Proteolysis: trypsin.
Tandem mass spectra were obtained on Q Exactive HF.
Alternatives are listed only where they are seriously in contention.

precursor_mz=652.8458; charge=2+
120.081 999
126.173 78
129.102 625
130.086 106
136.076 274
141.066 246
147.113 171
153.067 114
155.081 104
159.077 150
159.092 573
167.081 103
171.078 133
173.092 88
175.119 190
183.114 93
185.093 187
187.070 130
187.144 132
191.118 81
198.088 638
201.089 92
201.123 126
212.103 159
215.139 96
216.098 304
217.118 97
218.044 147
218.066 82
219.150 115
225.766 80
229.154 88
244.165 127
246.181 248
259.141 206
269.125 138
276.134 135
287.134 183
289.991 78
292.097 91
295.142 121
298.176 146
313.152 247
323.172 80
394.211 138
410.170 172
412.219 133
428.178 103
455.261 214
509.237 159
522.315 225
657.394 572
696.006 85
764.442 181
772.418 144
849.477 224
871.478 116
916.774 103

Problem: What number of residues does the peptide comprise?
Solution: The peptide is 13 residues long.

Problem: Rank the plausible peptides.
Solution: GTGAFVDPNTVKV (0.99)

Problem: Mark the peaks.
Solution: y2 = 246.181, y6 = 657.394, y7 = 772.418, y8 = 871.478, b2 = 159.077, b3 = 216.098, b4 = 287.134, y2-NH3 = 229.154, b2-H2O = 141.066, b3-H2O = 198.088, b4-H2O = 269.125, a4 = 259.141, int(GAF) = 276.134, int(PNT-H2O) = 295.142, int(PNT) = 313.152, int(PNTV) = 412.219, int(DPNT) = 428.178, immonium F = 120.081

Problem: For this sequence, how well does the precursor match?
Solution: The calculated m/z comes out at 652.8459, for an error of -0.1 ppm.